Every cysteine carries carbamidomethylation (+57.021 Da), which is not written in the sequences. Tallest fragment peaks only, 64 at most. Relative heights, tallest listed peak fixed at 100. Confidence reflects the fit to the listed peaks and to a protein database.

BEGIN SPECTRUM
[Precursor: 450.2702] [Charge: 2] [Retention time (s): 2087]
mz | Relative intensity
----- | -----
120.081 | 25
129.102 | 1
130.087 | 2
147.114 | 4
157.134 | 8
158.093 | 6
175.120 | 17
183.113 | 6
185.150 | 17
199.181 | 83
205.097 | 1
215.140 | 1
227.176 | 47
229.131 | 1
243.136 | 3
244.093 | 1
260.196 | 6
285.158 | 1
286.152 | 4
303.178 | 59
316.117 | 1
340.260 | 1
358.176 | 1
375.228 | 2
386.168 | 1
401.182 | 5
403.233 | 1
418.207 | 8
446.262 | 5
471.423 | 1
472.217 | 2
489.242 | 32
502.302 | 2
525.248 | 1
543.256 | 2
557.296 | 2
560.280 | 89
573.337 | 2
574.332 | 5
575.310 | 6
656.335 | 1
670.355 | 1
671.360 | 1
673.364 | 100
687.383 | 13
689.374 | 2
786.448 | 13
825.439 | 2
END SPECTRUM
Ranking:
1. LLIAADGAR [0.99]
Mods: none
Monoisotopic mass: 898.5236 Da
Share of listed intensity explained: 79%
Cleavages seen: 7 of 8
Source protein: UbiH/COQ6 monooxygenase family (BruAb1_1875, Q57AZ7)
Residues: 169-177
Measured neutral mass: 898.526 Da
Residues whose order the peaks leave open: G7-A8
Assignments:
* 158.093 = y1-NH3
* 175.120 = y1
* 199.181 = a2
* 227.176 = b2
* 229.131 = y2-NH3
* 244.093 = internal ADG
* 286.152 = y3-NH3
* 303.178 = y3
* 340.260 = b3
* 401.182 = y4-NH3
* 418.207 = y4
* 472.217 = y5-NH3
* 489.242 = y5
* 543.256 = y6-NH3
* 560.280 = y6
* 656.335 = y7-NH3
* 673.364 = y7
* 786.448 = y8

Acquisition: The analysed material came from Brucella abortus. Recorded for this sample: strain: 104-M; material: cells. Digestion of the proteins employed trypsin. Instrument used: Q Exactive.